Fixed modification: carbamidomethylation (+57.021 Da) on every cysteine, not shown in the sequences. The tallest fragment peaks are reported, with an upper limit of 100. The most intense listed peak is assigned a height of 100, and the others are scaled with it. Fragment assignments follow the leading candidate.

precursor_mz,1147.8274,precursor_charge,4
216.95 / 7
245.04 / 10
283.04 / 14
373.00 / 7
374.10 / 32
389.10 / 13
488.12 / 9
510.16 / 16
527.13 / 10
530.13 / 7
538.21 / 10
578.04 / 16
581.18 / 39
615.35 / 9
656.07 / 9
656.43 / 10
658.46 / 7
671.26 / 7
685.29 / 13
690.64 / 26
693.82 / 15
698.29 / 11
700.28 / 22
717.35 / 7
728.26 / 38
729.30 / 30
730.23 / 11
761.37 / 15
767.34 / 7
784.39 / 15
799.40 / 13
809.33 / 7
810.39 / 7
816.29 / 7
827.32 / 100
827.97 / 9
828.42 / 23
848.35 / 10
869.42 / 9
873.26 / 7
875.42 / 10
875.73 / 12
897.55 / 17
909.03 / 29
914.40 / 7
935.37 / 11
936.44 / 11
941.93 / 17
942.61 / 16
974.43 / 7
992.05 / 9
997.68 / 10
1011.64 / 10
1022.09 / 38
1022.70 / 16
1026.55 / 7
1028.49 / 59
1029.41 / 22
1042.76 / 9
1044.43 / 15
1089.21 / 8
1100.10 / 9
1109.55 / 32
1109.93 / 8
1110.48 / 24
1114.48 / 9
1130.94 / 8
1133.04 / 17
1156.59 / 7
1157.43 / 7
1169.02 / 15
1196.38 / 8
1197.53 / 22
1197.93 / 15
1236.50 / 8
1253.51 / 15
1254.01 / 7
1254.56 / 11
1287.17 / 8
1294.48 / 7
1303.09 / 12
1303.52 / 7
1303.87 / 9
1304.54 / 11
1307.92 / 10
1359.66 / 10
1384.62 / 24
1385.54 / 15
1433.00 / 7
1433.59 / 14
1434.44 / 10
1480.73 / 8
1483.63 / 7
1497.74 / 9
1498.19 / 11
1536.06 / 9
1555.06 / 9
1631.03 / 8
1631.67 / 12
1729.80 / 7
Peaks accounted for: 530.13 -> y4+ | 658.46 -> y5+ | 1028.49 -> y8+ | 1156.59 -> y9+ | 1384.62 -> y11+ | 1483.63 -> y12+ | 1729.80 -> y14+ | 1254.01 -> y20++ | 1303.09 -> y21++ | 1359.66 -> y22++ | 1497.74 -> y24++ | 510.16 -> b4+ | 581.18 -> b5+ | 728.26 -> b6+ | 827.32 -> b7+ | 1109.55 -> b10+ | 914.40 -> y7-NH3+ | 809.33 -> b7-H2O+ | 700.28 -> a6+ | 1197.53 -> y19++ or y29-H2O+++ | 1029.41 -> y8+ iso1 | 1385.54 -> y11+ iso1
Possible sequences:
* [+43.0058]-LHTDAFVPGQPFELQFLVLENEYQVFVNNKPICQFAHR | moderate
Neutral mass: 4587.280 Da

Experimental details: Cleaved with trypsin. Ion dissociation was performed by HCD. Fragment masses are of low resolution, good to about 0.5 m/z.